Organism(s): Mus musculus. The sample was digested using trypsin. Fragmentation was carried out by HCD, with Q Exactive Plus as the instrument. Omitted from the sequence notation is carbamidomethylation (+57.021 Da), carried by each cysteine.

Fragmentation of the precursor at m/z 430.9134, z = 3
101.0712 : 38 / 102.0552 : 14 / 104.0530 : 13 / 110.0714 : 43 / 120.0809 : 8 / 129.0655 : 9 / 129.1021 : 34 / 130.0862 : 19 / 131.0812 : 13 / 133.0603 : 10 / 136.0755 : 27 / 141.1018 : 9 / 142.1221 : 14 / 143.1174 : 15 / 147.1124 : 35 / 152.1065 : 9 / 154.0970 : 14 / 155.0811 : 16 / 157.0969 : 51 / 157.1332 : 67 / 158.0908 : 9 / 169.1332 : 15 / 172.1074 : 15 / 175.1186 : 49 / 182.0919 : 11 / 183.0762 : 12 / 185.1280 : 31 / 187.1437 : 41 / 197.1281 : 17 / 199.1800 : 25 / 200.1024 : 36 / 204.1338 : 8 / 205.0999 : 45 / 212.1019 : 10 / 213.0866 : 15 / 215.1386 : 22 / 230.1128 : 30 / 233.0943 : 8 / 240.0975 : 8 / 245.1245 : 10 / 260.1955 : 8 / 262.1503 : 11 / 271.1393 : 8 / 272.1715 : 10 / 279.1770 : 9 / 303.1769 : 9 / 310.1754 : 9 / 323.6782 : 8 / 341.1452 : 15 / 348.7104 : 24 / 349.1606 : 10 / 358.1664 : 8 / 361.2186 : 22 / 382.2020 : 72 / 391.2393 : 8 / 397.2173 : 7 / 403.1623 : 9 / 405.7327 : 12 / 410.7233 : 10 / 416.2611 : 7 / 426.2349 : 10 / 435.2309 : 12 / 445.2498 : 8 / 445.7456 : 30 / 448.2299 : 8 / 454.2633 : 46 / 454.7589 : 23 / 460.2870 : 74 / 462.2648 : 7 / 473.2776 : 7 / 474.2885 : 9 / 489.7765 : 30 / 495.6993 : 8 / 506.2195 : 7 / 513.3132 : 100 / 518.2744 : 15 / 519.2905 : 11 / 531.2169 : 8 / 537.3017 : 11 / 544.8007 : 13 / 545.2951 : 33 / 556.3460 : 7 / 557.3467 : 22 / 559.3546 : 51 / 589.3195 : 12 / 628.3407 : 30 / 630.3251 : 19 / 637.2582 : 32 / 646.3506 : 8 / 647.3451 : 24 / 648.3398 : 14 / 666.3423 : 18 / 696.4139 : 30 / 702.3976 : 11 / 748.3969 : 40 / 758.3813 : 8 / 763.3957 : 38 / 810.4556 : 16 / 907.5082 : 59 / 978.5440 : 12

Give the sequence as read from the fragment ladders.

Given a precursor m/z of 430.9134 and a charge of 3+, the neutral mass equals 1289.718 Da.

y series (read from the C-terminus; start 19.018, water plus a proton):
y1 175.1186: +156.1008 = R
y2 262.1503: +87.0317 = S
y3 361.2186: +99.0683 = V
y4 460.2870: +99.0684 = V
y5 559.3546: +99.0676 = V
y6 696.4139: +137.0593 = H
y7 810.4556: +114.0417 = N
y8 907.5082: +97.0526 = P
y9 978.5440: +71.0358 = A
Last y ion to whole peptide (MH+): 312.18 = an unassigned stretch

Combined: [312.18]APNHVVVSR. These steps give only the mass of each gap.

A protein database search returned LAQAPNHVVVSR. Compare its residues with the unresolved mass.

312.18 Da is LAQ, whose residues add up to 312.180.
Total: 1289.720 Da calculated, 1289.718 Da from the precursor.

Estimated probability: 0.99
Peaks accounted for:
mz,ion
460.2870,y4
157.1332,a2
907.5082,y8
559.3546,y5
175.1186,y1
110.0714,immonium H
101.0712,immonium Q
545.2951,y10-NH3²⁺
185.1280,b2
696.4139,y6
445.7456,y8-NH3²⁺
489.7765,y9²⁺
348.7104,y6²⁺
361.2186,y3
810.4556,y7
172.1074,y3-H2O²⁺
544.8007,y10-H2O²⁺
589.3195,y11²⁺
978.5440,y9
405.7327,y7²⁺
262.1503,y2
349.1606,int. PNH
245.1245,y2-NH3
158.0908,y1-NH3
448.2299,int. PNHV
271.1393,int. AQA
445.2498,y8-H2O²⁺
397.2173,y7-NH3²⁺